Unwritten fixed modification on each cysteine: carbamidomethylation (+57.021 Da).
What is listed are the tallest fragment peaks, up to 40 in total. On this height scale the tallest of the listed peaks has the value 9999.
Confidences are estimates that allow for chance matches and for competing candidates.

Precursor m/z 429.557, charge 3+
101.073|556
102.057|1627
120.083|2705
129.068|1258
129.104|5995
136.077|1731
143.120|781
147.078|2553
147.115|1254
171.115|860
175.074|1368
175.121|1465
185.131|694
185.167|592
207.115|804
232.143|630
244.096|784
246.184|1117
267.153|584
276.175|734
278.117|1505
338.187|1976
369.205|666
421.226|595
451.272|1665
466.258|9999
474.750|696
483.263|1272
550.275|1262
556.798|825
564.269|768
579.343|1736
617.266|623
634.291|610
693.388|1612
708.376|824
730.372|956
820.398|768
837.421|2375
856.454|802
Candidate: SSFKEEQIYR - near certain
PTMs: none | Chemical formula: C57H87N15O19 | Explained intensity: 38% | From protein: Glucose-6-phosphate 1-dehydrogenase (zwf, A0AAW9JP76) | Protein's organism: Carnobacterium maltaromaticum | Precursor neutral mass: 1285.649 Da | Stretches of unproven order: E6-Q7
Peaks accounted for:
101.073|556 <imm(Q)>
102.057|1627 <imm(E)>
120.083|2705 <imm(F)>
129.068|1258 <?>
129.104|5995 <?>
136.077|1731 <imm(Y)>
143.120|781 <?>
147.078|2553 <a2>
147.115|1254 <?>
171.115|860 <?>
175.074|1368 <b2>
175.121|1465 <y1>
185.131|694 <?>
185.167|592 <?>
207.115|804 <?>
232.143|630 <?>
244.096|784 <?>
246.184|1117 <?>
267.153|584 <?>
276.175|734 <?>
278.117|1505 <?>
338.187|1976 <y2>
369.205|666 <?>
421.226|595 <?>
451.272|1665 <y3>
466.258|9999 <?>
474.750|696 <y7-17^2>
483.263|1272 <y7^2>
550.275|1262 <?>
556.798|825 <y8^2>
564.269|768 <?>
579.343|1736 <?>
617.266|623 <?>
634.291|610 <?>
693.388|1612 <?>
708.376|824 <y5>
730.372|956 <?>
820.398|768 <y6-17>
837.421|2375 <y6>
856.454|802 <?>

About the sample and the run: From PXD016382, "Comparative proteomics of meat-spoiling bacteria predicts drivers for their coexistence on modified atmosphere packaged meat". The digesting enzyme was trypsin. The peptide ions were fragmented by HCD; the mass spectrometer was Q Exactive HF-X.